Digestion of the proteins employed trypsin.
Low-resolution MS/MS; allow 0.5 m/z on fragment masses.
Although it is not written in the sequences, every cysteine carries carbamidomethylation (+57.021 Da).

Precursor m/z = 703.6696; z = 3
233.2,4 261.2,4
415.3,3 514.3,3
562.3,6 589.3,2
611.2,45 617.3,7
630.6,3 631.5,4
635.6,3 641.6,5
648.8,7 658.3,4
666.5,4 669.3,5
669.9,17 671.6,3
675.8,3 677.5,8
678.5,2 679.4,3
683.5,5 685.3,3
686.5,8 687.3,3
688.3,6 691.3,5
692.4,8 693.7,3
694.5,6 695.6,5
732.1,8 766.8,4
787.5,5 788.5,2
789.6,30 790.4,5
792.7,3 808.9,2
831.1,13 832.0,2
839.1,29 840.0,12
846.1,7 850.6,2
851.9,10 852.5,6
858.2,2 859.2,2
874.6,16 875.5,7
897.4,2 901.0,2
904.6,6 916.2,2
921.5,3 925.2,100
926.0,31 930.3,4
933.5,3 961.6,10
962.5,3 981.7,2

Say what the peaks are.
ion	m/z
a2	233.2
b2	261.2
y9^2	562.3
y16-H2O^3	611.2
y11^2	666.5
y12^2	732.1
y13^2	789.6
y14^2	839.1
y15^2	874.6
y7	897.4
y16^2	925.2

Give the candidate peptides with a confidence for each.
FLTAVDMAHPEYTEELSR
Estimated probability: 0.99